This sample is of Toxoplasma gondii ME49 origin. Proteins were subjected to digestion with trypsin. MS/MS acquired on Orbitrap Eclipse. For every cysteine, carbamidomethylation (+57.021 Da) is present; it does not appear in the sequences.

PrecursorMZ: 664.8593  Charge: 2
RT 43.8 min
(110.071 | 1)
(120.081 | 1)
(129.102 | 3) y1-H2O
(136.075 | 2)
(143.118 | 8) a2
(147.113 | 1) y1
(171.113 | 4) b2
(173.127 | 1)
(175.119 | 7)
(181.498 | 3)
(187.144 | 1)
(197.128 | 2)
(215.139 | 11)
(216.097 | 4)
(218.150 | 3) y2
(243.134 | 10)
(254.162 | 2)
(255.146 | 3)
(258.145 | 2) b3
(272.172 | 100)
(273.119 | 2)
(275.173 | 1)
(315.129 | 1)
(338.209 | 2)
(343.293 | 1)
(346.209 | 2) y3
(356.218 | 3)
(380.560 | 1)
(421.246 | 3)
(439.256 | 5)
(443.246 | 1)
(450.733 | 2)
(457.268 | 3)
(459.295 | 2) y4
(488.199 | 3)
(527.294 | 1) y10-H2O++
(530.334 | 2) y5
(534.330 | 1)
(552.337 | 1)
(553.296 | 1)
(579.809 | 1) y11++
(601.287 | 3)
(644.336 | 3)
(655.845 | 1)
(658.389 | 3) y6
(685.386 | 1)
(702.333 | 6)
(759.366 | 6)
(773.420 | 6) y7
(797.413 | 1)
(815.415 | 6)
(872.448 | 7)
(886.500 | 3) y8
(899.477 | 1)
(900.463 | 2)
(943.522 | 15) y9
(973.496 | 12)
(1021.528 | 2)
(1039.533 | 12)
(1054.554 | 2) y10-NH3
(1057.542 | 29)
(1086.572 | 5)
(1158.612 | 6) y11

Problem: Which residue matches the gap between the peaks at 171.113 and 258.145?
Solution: The residue matching the gap of 87.032 is serine (S), residue mass 87.032.

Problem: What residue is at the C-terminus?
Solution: K = lysine.

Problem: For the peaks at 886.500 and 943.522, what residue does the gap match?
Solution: Here the gap is 57.022, a match for glycine (G) with its residue mass of 57.021.

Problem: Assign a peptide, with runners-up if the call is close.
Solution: AVSQGLDQALQAK
Probability correct: 90%

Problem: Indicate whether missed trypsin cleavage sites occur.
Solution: No missed sites.

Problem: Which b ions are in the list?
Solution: b2 and b3.

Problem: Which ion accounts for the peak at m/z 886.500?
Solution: Peak m/z 886.500 -> y8: the last 8 residues (LDQALQAK), charge 1+.